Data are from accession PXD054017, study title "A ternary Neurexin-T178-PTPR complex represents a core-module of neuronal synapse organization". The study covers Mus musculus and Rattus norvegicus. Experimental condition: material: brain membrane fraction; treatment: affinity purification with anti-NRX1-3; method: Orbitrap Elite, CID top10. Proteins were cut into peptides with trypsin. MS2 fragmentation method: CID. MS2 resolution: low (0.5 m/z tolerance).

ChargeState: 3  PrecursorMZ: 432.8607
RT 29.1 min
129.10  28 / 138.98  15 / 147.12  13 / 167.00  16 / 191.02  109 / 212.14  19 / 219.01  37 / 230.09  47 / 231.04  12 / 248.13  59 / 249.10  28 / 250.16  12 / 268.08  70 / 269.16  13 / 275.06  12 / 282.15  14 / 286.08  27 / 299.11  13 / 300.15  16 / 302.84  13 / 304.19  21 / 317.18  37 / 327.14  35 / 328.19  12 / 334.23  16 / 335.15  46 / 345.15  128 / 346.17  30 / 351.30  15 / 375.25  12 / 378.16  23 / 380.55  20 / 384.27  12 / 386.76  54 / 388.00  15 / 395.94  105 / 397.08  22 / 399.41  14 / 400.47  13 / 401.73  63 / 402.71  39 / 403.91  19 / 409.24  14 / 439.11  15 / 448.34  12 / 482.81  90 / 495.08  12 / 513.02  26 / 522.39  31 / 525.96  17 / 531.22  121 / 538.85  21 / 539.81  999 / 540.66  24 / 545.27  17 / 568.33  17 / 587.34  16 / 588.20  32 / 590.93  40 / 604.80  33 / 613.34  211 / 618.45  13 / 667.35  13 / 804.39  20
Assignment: AFNC[Carbamidomethyl]HVEYEK
Confidence: 0.99
Modified residues: carbamidomethylation on C4
Share of listed intensity explained: 52%
Cleavages seen: 4 of 9
Measured neutral mass: 1295.560 Da
Residues the ladder does not order: H5-K10
What each peak is: y_1-H2O at 129.10, a_2 at 191.02, b_2 at 219.01, y_7++ at 482.81, y_8-NH3++ or y_8-H2O++ at 531.22, y_8++ at 539.81, y_9++ at 613.34, y_6 at 804.39